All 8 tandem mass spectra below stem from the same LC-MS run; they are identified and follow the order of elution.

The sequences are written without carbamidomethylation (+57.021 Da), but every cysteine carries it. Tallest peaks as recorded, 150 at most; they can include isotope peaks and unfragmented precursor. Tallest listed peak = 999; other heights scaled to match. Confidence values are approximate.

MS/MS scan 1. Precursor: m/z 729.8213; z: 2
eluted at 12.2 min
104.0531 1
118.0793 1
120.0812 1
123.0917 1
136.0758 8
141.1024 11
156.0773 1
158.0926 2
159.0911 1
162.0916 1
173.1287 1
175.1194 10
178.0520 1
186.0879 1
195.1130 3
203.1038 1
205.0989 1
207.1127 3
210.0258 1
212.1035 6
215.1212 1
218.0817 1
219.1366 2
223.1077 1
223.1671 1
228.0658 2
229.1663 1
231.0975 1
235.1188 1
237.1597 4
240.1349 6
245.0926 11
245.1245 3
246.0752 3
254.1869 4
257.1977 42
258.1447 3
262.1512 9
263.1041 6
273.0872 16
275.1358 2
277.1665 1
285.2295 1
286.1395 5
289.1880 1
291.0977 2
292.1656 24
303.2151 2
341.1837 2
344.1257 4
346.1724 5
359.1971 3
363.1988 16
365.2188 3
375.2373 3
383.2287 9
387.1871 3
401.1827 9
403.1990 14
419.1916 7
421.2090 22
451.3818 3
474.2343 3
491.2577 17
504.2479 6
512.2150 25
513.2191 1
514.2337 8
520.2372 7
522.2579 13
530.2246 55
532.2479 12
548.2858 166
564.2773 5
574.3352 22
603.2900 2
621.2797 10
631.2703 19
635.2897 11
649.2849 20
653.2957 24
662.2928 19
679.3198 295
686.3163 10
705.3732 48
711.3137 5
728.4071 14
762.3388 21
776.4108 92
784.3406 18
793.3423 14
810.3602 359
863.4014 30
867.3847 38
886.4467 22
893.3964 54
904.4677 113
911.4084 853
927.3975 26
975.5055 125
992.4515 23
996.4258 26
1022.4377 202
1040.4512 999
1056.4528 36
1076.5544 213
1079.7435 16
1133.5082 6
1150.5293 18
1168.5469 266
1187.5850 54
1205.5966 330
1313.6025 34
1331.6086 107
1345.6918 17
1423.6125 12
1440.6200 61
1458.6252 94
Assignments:
- y1 +R, 175.1194
- y2 +S, 262.1512
- y3 +T, 363.1988
- y4 +Q, 491.2577
- y5 +G, 548.2858
- y6 +M, 679.3198
- y8 +TM(ox), 927.3975
- y9 +E, 1056.4528
- b3 +(pyro)-QYK, 403.1990
- b4 +E, 532.2479
- y1-NH3, 158.0926
- y2-NH3, 245.1245
- y3-NH3, 346.1724
- y4-NH3, 474.2343
- y6-NH3, 662.2928
- y8-CH4SO, 863.4014
- y9-CH4SO, 992.4515
- b4-H2O, 514.2337
- a4, 504.2479
- Imm-M, 104.0531
- Imm-Y, 136.0758
Rank 1: (pyro)-QYKETM(ox)MGQTSR (90%)
Modifications: cyclisation to pyroglutamate on the N-terminus and oxidation on M6
Error: +0.1 ppm
Bond coverage: 8 of 11
Order not fixed by the main ion series: Q1-K3, T5-M6

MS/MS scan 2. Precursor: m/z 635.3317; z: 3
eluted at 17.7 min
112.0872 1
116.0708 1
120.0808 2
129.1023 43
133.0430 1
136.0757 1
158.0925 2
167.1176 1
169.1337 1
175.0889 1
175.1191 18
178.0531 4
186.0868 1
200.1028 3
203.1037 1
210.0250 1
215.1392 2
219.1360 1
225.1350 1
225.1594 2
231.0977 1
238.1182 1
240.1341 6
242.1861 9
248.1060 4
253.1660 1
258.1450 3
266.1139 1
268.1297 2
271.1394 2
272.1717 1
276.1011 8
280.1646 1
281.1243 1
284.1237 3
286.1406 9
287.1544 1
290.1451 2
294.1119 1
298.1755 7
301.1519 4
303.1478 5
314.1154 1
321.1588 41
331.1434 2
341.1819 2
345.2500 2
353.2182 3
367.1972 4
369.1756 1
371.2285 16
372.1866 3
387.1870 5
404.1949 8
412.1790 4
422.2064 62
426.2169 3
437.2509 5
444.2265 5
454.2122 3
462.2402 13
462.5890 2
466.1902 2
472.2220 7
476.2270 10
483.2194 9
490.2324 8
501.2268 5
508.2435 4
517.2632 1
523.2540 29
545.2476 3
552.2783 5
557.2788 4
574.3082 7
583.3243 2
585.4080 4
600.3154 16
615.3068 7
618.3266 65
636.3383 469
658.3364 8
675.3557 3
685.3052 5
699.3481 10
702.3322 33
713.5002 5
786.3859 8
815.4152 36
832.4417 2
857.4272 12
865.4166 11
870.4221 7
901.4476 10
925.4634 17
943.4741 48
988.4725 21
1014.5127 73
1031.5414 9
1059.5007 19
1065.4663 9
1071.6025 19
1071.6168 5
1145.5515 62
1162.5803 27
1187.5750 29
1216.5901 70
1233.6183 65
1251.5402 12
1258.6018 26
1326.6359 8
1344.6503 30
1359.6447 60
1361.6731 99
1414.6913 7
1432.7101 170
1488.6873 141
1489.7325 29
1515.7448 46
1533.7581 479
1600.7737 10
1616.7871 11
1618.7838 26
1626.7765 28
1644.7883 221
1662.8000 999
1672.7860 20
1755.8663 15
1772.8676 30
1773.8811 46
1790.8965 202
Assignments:
- y1 +R, 175.1191
- y2 +D, 290.1451
- y3 +W, 476.2270
- y6 +LSR, 832.4417
- y8 +AQ, 1031.5414
- y9 +M, 1162.5803
- y10 +A, 1233.6183
- y11 +Q, 1361.6731
- y12 +A, 1432.7101
- y13 +T, 1533.7581
- y14 +E, 1662.8000
- y15 +K, 1790.8965
- b2 +IK, 242.1861
- b3 +E, 371.2285
- y1-NH3, 158.0925
- y5-NH3, 702.3322
- y6-NH3, 815.4152
- y7-NH3, 943.4741
- y8-NH3, 1014.5127
- y9-NH3, 1145.5515
- y10-NH3, 1216.5901
- y11-NH3, 1344.6503
- y12-H2O, 1414.6913
- y13-H2O, 1515.7448
- y14-H2O, 1644.7883
- y15-NH3, 1773.8811
- b2-NH3, 225.1594
- b3-H2O, 353.2182
- int(AQ), 200.1028
- int(ET-CO), 203.1037
- int(ET), 231.0977
- int(KE-H2O), 240.1341
- int(KE), 258.1450
- int(AQA), 271.1394
- int(TAQ), 301.1519
- int(QAM), 331.1434
- int(TAQA), 372.1866
- int(MAQL), 444.2265
- int(SRWD), 545.2476
- Imm-R-NH3, 112.0872
Rank 1: IKETAQAMAQLSRWDR (99%)
Modifications: none
Error: -0.1 ppm
Bond coverage: 12 of 15
Order not fixed by the main ion series: A9-Q10, L11-R13

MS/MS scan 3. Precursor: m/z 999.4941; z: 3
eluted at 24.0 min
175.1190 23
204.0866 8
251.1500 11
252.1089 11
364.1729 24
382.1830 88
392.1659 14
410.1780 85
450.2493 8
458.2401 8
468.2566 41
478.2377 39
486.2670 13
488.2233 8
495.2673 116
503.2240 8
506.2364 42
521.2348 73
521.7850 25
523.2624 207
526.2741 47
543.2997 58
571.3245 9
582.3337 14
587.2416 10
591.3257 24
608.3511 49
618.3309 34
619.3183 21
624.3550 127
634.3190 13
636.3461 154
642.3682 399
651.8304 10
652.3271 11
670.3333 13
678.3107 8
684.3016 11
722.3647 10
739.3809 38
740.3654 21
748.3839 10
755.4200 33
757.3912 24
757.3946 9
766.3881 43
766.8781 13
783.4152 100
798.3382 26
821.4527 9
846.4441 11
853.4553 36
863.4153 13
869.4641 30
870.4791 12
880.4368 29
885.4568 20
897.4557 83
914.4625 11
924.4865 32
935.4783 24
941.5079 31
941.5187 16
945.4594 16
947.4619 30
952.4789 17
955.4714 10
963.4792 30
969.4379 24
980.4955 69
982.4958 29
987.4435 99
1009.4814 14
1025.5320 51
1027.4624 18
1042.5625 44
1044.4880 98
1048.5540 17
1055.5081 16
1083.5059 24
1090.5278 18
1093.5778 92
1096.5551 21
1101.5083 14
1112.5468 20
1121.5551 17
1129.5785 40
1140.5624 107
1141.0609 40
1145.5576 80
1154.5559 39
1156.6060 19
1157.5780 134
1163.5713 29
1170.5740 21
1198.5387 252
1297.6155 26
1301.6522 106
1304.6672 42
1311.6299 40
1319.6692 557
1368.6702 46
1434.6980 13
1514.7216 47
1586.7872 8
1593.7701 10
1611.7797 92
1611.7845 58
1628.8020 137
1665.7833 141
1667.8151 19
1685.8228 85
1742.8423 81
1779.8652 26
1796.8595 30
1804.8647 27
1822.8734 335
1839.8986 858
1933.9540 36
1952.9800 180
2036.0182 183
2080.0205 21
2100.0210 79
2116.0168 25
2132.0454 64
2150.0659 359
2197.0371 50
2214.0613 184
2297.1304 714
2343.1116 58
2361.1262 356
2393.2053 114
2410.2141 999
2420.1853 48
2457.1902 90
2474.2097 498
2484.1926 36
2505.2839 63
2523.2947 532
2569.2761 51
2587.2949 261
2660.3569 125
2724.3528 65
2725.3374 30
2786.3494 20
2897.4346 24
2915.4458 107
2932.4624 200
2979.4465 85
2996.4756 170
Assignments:
- y1 +R, 175.1190
- y4 +PRD, 543.2997
- y5 +V, 642.3682
- y6 +D, 757.3912
- y7 +L, 870.4791
- y8 +A, 941.5079
- y9 +T, 1042.5625
- y9++, 521.7850
- y10 +N, 1156.6060
- y11 +Y, 1319.6692
- y12 +D, 1434.6980
- y14 +PP, 1628.8020
- y15 +G, 1685.8228
- y16 +G, 1742.8423
- y17 +P, 1839.8986
- y18 +L, 1952.9800
- y19 +M(ox), 2100.0210
- y20 +N, 2214.0613
- y21 +F, 2361.1262
- y22 +L, 2474.2097
- y23 +L, 2587.2949
- y24 +H, 2724.3528
- b4, 410.1780
- b5 +L, 523.2624
- b6 +L, 636.3461
- b7 +F, 783.4152
- b8 +N, 897.4557
- b9 +M(ox), 1044.4880
- b10 +L, 1157.5780
- b13 +PGG, 1368.6702
- y4-NH3, 526.2741
- y5-H2O, 624.3550
- y6-H2O, 739.3809
- y6-NH3, 740.3654
- y7-NH3, 853.4553
- y8-NH3, 924.4865
- y9-NH3, 1025.5320
- y11-H2O, 1301.6522
- y11-NH3++, 651.8304
- y13-NH3, 1514.7216
- y14-NH3, 1611.7797
- y15-H2O, 1667.8151
- y16-NH3++, 863.4153
- y19-CH4SO, 2036.0182
- y20-CH4SO, 2150.0659
- y20-NH3, 2197.0371
- y21-CH4SO, 2297.1304
- y21-H2O, 2343.1116
- y22-CH4SO, 2410.2141
- y22-NH3, 2457.1902
- y23-CH4SO, 2523.2947
- y23-H2O, 2569.2761
- y24-CH4SO, 2660.3569
- b4-H2O, 392.1659
- b5-NH3, 506.2364
- b6-H2O, 618.3309
- b6-NH3, 619.3183
- b8-NH3, 880.4368
- b9-CH4SO, 980.4955
- b9-NH3, 1027.4624
- b10-CH4SO, 1093.5778
- b13-CH4SO, 1304.6672
- b18-NH3++, 969.4379
- a4, 382.1830
- a5, 495.2673
- a6, 608.3511
- a7, 755.4200
- a8, 869.4641
- a10, 1129.5785
- precursor, 2996.4756
- int(HL), 251.1500
- int(NH), 252.1089
- int(DVPR), 468.2566
- int(PGGPPD), 521.2348
- int(PPDYN), 587.2416
- y11-NH3++ 13C, 652.3271
- y24 13C, 2725.3374
Rank 1: GTNHLLFNM(ox)LPGGPPDYNTALDVPRDR (99%)
Modifications: oxidation on M9
Error: -0.2 ppm
Bond coverage: 21 of 26
Order not fixed by the main ion series: G1-N3, P24-D26

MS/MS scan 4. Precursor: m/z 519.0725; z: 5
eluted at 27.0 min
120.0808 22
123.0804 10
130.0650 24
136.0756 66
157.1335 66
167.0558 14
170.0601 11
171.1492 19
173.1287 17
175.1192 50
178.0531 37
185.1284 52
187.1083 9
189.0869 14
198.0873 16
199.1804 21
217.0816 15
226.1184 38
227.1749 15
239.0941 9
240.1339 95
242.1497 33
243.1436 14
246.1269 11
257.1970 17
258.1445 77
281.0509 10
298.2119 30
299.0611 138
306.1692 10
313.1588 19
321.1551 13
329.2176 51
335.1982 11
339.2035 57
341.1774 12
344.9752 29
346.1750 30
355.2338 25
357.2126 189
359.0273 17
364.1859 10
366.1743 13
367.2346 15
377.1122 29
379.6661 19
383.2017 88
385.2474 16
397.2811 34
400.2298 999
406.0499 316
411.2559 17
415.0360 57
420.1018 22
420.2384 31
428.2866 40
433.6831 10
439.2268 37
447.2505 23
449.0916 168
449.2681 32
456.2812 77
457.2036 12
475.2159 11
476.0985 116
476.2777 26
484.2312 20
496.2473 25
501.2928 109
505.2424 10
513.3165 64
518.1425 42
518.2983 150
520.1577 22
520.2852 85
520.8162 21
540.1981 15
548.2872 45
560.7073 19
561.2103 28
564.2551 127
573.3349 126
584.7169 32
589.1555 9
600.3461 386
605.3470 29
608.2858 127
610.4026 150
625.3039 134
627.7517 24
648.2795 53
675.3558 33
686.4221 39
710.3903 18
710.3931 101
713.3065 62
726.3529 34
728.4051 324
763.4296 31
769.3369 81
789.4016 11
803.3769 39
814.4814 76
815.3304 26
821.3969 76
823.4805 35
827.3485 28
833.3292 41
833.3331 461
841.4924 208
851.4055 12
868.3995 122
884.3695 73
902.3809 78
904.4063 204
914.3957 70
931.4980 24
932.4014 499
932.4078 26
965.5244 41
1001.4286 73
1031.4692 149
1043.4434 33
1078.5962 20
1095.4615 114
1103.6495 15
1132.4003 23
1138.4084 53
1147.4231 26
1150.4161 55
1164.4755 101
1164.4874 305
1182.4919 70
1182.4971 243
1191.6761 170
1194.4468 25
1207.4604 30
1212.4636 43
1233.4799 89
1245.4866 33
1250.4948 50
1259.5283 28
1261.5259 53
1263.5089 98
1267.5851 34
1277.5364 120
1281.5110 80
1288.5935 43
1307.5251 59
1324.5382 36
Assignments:
- y1 +R, 175.1192
- y3 +PQ, 400.2298
- y4 +I, 513.3165
- y5 +S, 600.3461
- y6 +Q, 728.4051
- y7 +L, 841.4924
- b3 +ASV, 258.1445
- b4 +V, 357.2126
- b5 +V, 456.2812
- y3-NH3, 383.2017
- y6-H2O, 710.3931
- y7-H2O, 823.4805
- b3-H2O, 240.1339
- b4-H2O, 339.2035
- a4, 329.2176
- a5, 428.2866
- int(VVV), 298.2119
- int(YSI-H2O), 346.1750
- int(ILQ), 355.2338
- int(YSI), 364.1859
- int(SVVV), 385.2474
- Imm-Y, 136.0756
Rank 1: ASVVVPEEKM(ox)SDVYSILQSIPQR (90%)
Modifications: oxidation on M10
Error: -2.0 ppm
Bond coverage: 9 of 22
Order not fixed by the main ion series: A1-V3, P6-I16, P21-Q22

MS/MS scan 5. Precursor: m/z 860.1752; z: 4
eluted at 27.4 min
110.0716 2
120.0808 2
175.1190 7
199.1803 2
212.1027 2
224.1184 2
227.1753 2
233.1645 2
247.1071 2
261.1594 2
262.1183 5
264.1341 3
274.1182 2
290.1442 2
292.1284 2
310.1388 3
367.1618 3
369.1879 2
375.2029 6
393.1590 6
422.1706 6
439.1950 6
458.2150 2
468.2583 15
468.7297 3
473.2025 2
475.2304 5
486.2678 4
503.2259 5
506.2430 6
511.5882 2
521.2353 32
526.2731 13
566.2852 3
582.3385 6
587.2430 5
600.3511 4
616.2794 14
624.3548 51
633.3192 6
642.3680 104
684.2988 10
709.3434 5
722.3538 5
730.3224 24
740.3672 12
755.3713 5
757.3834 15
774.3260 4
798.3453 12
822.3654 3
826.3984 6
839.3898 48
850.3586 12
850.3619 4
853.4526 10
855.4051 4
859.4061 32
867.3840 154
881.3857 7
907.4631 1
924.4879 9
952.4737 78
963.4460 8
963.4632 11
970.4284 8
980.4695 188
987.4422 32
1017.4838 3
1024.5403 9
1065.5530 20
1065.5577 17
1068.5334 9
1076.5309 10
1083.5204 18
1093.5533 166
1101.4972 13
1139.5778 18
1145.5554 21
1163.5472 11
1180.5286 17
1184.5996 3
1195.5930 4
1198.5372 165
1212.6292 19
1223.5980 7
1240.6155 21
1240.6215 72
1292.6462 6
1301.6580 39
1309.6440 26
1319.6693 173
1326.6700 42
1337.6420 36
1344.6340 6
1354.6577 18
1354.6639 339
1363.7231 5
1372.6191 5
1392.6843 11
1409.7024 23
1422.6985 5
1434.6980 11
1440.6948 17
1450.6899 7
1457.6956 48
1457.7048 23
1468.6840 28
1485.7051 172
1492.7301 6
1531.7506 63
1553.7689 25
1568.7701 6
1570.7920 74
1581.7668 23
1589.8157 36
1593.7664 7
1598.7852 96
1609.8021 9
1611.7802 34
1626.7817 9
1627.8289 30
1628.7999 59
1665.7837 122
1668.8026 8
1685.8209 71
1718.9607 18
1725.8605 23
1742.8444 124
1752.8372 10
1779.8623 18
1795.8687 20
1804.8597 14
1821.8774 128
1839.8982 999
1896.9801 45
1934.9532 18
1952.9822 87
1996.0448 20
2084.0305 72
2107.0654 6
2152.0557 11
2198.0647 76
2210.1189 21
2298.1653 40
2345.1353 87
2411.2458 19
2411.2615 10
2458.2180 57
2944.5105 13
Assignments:
- y1 +R, 175.1190
- y2 +D, 290.1442
- y5 +VPR, 642.3680
- y11, 1319.6693
- y12 +D, 1434.6980
- y13 +P, 1531.7506
- y14 +P, 1628.7999
- y15 +G, 1685.8209
- y16 +G, 1742.8444
- y17 +P, 1839.8982
- y18 +L, 1952.9822
- y19 +M, 2084.0305
- y20 +N, 2198.0647
- y21 +F, 2345.1353
- y22 +L, 2458.2180
- b3 +WDR, 458.2150
- b5 +GT, 616.2794
- b6 +N, 730.3224
- b7 +H, 867.3840
- b8 +L, 980.4695
- b9 +L, 1093.5533
- b10 +F, 1240.6215
- b11 +N, 1354.6639
- b12 +M, 1485.7051
- b13 +L, 1598.7852
- y4-NH3, 526.2731
- y5-H2O, 624.3548
- y6-NH3, 740.3672
- y7-NH3, 853.4526
- y8-NH3, 924.4879
- y10-NH3, 1139.5778
- y11-H2O, 1301.6580
- y12-NH3++, 709.3434
- y14-NH3, 1611.7802
- y15-NH3, 1668.8026
- y17-H2O, 1821.8774
- b7-NH3, 850.3586
- b8-NH3, 963.4460
- b9-NH3, 1076.5309
- b10-NH3, 1223.5980
- b11-NH3, 1337.6420
- b12-NH3, 1468.6840
- b13-NH3, 1581.7668
- a2, 274.1182
- a7, 839.3898
- a8, 952.4737
- a9, 1065.5577
- a10, 1212.6292
- a11, 1326.6700
- a12, 1457.7048
- a13, 1570.7920
- int(LL-CO), 199.1803
- int(PGG), 212.1027
- int(LL), 227.1753
- int(LF-CO), 233.1645
- int(LF), 261.1594
- int(FN), 262.1183
- int(PPD), 310.1388
- int(GPPD), 367.1618
- int(PRD), 369.1879
- int(LFN), 375.2029
- int(FNM), 393.1590
- int(DVPR), 468.2583
- int(PPDY), 473.2025
- int(LFNM), 506.2430
- int(PGGPPD), 521.2353
- int(PPDYN), 587.2430
- Imm-H, 110.0716
- Imm-F, 120.0808
Rank 1: WDRGTNHLLFNMLPGGPPDYNTALDVPRDR (99%)
Modifications: none
Error: -0.5 ppm
Bond coverage: 19 of 29
Order not fixed by the main ion series: W1-R3, G4-T5, Y20-D25, V26-R28

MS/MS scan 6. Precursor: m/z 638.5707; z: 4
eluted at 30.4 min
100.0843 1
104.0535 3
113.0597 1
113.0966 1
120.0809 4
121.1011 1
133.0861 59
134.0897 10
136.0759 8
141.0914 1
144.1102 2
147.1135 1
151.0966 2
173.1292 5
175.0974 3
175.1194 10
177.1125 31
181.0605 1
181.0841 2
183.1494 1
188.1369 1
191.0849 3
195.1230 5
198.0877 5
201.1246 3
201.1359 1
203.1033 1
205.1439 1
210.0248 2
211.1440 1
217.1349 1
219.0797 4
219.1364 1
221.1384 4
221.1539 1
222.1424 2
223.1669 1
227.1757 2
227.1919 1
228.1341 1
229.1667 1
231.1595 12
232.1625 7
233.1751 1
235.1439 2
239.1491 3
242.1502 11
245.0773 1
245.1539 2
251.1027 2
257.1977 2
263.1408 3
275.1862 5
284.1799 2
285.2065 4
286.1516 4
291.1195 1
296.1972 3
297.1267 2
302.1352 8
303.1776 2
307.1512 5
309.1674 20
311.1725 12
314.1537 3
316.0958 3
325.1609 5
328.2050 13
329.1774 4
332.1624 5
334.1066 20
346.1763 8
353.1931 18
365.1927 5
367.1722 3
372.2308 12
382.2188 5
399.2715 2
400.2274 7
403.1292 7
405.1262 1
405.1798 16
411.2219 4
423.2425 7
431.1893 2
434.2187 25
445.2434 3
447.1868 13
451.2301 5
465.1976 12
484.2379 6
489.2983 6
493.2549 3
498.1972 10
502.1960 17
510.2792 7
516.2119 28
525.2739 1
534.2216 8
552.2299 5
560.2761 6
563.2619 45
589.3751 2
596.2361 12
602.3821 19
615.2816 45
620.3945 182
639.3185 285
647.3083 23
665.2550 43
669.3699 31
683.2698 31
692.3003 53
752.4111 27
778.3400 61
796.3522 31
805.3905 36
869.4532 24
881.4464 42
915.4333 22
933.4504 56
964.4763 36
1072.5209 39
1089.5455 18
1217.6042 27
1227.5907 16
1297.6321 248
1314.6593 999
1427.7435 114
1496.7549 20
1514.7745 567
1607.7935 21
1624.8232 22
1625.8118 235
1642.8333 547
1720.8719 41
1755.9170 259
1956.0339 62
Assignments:
- y1 +R, 175.1194
- y2 +Q, 303.1776
- y3 +M, 434.2187
- y4 +E, 563.2619
- y5 +E, 692.3003
- y6 +I, 805.3905
- y7 +Q, 933.4504
- y8 +R, 1089.5455
- y9 +Q, 1217.6042
- y10 +P, 1314.6593
- y11 +I, 1427.7435
- y12 +S, 1514.7745
- y13 +Q, 1642.8333
- y14 +L, 1755.9170
- y16 +SI, 1956.0339
- b2 +MS, 219.0797
- b3 +D, 334.1066
- b5 +VY, 596.2361
- b6 +S, 683.2698
- b7 +I, 796.3522
- y2-NH3, 286.1516
- y7-H2O, 915.4333
- y8-NH3, 1072.5209
- y10-NH3, 1297.6321
- y12-H2O, 1496.7549
- y13-H2O, 1624.8232
- y13-NH3, 1625.8118
- y14-H2O++, 869.4532
- b3-H2O, 316.0958
- b6-H2O, 665.2550
- b7-H2O, 778.3400
- a2, 191.0849
- int(SI-CO), 173.1292
- int(IP-CO), 183.1494
- int(SI), 201.1246
- int(IP), 211.1440
- int(IL), 227.1757
- int(VY-CO), 235.1439
- int(LQ), 242.1502
- int(YS), 251.1027
- int(VY), 263.1408
- int(SDV), 302.1352
- int(PQR), 382.2188
- int(SDVY), 465.1976
- int(PQRQ), 510.2792
- Imm-M, 104.0535
- Imm-Y, 136.0759
Rank 1: MSDVYSILQSIPQRQIEEMQR (99%)
Modifications: none
Error: -1.3 ppm
Bond coverage: 18 of 20
Order not fixed by the main ion series: M1-S2, V4-Y5

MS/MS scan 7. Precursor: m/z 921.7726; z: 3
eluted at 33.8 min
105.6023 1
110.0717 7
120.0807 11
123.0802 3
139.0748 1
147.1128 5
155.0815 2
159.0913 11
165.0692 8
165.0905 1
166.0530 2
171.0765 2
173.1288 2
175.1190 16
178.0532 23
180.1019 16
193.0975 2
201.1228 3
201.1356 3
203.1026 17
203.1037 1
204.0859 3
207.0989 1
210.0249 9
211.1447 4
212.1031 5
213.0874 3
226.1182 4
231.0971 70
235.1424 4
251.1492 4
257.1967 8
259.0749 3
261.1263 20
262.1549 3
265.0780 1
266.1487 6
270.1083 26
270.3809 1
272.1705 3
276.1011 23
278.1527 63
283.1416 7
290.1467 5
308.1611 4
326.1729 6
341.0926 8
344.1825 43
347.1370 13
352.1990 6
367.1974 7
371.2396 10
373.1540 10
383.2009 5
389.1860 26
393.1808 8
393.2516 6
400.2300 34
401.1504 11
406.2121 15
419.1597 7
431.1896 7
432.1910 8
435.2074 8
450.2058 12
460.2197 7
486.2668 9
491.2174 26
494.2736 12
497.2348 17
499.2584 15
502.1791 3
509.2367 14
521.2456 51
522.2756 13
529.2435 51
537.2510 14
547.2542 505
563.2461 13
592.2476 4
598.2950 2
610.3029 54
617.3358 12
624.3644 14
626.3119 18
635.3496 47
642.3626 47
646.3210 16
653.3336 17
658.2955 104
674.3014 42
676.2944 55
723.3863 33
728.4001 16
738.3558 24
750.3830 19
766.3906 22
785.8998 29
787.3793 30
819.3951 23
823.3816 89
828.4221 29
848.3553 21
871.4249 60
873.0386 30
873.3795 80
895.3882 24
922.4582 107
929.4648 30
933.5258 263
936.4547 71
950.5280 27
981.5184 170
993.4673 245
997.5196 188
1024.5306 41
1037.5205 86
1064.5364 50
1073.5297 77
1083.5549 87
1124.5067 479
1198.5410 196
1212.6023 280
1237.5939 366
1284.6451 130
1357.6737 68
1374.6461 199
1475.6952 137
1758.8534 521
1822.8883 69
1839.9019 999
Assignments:
- y1 +K, 147.1128
- y2 +M, 278.1527
- y3 +D, 393.1808
- y4 +G, 450.2058
- y5 +P, 547.2542
- y6 +E, 676.2944
- y8 +LF, 936.4547
- y9 +G, 993.4673
- y9++, 497.2348
- y10 +M, 1124.5067
- y11 +L, 1237.5939
- y12 +H, 1374.6461
- y13 +T, 1475.6952
- y13++, 738.3558
- y16 +PSV, 1758.8534
- y19++ +SLD, 1037.5205
- b2 +TE, 231.0971
- b3 +L, 344.1825
- b4 +M(ox), 491.2174
- y2-NH3, 261.1263
- y4-H2O, 432.1910
- y5-H2O, 529.2435
- y6-H2O, 658.2955
- y8-NH3++, 460.2197
- y11-H2O++, 610.3029
- y16-NH3++, 871.4249
- b2-H2O, 213.0874
- b3-H2O, 326.1729
- b6-CH4SO, 626.3119
- a2, 203.1026
- int(PG), 155.0815
- int(SL-CO), 173.1288
- int(SL), 201.1228
- int(HL), 251.1492
- int(PGD), 270.1083
- int(M(ox)Q), 276.1011
- int(M(ox)QA), 347.1370
- int(THL), 352.1990
- int(LM(ox)Q), 389.1860
- int(PGDM), 401.1504
- int(FEPG), 431.1896
- int(PSVTHL), 635.3496
- Imm-H, 110.0717
- Imm-F, 120.0807
Rank 1: TELM(ox)QASLDPSVTHLMGLFEPGDMK (99%)
Modifications: oxidation on M4
Error: -0.2 ppm
Bond coverage: 17 of 24
Order not fixed by the main ion series: T1-E2, Q5-A6, S7-D9, P10-V12, L18-F19

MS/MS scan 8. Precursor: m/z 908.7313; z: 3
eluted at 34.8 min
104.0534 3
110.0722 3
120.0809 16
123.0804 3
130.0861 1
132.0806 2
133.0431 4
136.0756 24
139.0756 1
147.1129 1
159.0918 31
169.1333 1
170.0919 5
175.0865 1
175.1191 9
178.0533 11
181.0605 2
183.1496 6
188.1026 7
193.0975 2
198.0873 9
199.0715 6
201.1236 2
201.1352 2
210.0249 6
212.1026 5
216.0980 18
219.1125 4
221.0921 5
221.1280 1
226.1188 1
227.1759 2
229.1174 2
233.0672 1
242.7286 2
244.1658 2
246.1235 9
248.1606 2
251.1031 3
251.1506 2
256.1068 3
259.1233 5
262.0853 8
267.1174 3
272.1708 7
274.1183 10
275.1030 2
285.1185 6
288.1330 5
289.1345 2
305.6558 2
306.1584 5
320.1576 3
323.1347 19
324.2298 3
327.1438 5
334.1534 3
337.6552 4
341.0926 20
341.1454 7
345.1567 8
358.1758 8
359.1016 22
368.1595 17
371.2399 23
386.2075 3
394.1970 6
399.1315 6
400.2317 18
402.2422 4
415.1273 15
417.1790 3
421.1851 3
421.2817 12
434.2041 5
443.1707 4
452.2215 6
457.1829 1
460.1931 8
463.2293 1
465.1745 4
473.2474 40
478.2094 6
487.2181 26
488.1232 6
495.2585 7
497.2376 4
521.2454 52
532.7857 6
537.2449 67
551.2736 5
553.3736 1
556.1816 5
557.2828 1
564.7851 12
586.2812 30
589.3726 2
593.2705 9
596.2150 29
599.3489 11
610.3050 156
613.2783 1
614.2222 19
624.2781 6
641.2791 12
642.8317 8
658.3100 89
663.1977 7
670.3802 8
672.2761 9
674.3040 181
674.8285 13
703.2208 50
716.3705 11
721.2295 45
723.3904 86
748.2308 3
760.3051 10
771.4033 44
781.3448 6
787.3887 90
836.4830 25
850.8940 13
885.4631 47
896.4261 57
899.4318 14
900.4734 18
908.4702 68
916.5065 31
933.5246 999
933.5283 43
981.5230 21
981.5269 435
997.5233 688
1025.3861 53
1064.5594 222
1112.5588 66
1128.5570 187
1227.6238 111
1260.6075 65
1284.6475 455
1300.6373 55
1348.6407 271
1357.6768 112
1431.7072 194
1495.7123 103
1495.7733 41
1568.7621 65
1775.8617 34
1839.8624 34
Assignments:
- y1 +R, 175.1191
- y4 +SQM(ox), 537.2449
- y5 +H, 674.3040
- y5++, 337.6552
- y6 +I, 787.3887
- y6++, 394.1970
- y7 +L, 900.4734
- y8 +P, 997.5233
- y9 +M, 1128.5570
- y9++, 564.7851
- y11 +GY, 1348.6407
- y11++, 674.8285
- y12 +F, 1495.7123
- y15 +ASW, 1839.8624
- b2 +QS, 216.0980
- y4-CH4SO, 473.2474
- y5-CH4SO, 610.3050
- y5-CH4SO++, 305.6558
- y6-CH4SO, 723.3904
- y8-CH4SO, 933.5246
- y9-CH4SO, 1064.5594
- y9-CH4SO++, 532.7857
- y10-CH4SO, 1227.6238
- y11-CH4SO, 1284.6475
- y11-CH4SO++, 642.8317
- y15-CH4SO, 1775.8617
- b2-H2O, 198.0873
- b2-NH3, 199.0715
- b3-NH3, 359.1016
- b6-NH3, 721.2295
- b9-H2O, 1025.3861
- a2, 188.1026
- int(TFA), 320.1576
- int(PLI), 324.2298
- int(ASW-H2O), 327.1438
- int(ASW), 345.1567
- int(FGY), 368.1595
- int(SWF), 421.1851
- int(NTFA), 434.2041
- int(SWFG), 478.2094
- Imm-M, 104.0534
- Imm-H, 110.0722
- Imm-F, 120.0809
- Imm-C(cam), 133.0431
- Imm-Y, 136.0756
- Imm-W, 159.0918
Rank 1: QSCM(ox)NTFASWFGYMPLIHSQM(ox)R (90%)
Modifications: oxidation on M4 and oxidation on M21
Error: -1.2 ppm
Bond coverage: 11 of 21
Order not fixed by the main ion series: Q1-S2, C3-F7, A8-W10, G12-Y13, S19-M21

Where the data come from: The sample was prepared from Homo sapiens. Sample conditions: strain: FreeStyle 293-F; material: purified recombinant protein complex (EXT1-EXT2); genotype: co-expression of N-terminally truncated EXT1 and EXT2 (His-tagged, secreted); extract: in-gel trypsin digest. Digested with trypsin. Recorded on Q Exactive.